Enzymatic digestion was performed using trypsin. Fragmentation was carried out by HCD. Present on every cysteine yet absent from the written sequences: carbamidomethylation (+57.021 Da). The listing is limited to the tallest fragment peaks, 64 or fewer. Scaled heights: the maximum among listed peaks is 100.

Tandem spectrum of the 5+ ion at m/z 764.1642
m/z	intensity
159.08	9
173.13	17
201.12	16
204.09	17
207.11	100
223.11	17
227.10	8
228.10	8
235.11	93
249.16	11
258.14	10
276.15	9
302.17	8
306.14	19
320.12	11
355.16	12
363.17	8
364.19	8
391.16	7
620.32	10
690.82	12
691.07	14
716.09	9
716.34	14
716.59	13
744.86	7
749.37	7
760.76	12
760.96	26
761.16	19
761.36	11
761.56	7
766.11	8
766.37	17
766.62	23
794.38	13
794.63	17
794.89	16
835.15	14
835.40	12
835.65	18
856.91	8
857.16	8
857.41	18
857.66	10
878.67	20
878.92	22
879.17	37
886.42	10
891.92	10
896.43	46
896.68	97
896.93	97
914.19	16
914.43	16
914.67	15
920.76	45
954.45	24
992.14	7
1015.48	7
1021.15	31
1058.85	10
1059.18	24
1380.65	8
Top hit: YAASSYLSLTPEQWKSHRSYSCQVTHEGSTVEK
Match confidence: probable
PTMs: only the fixed ones
Calculated mass: 3815.7850 Da
Error: -0.1 ppm
Bonds covered: 11 of 32
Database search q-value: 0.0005
Neutral mass: 3815.785 Da
Peaks accounted for: 207.11 -> a2 | 235.11 -> b2 | 920.76 -> y23(3+) | 1021.15 -> y26(3+) | 760.96 -> precursor-17(5+) isotope | 954.45 -> y24(3+) | 1059.18 -> y27(3+) isotope | 306.14 -> b3 | 761.16 -> precursor-17(5+) 2nd isotope | 355.16 -> internal-PEQ | 760.76 -> precursor-17(5+) | 761.36 -> precursor-17(5+) 3rd isotope | 1058.85 -> y27(3+) | 258.14 -> y2-18 | 886.42 -> y8 | 620.32 -> y6 | 276.15 -> y2 | 302.17 -> internal-SLT | 1380.65 -> y23(2+) | 364.19 -> internal-SYL | 749.37 -> y7 | 992.14 -> y25(3+)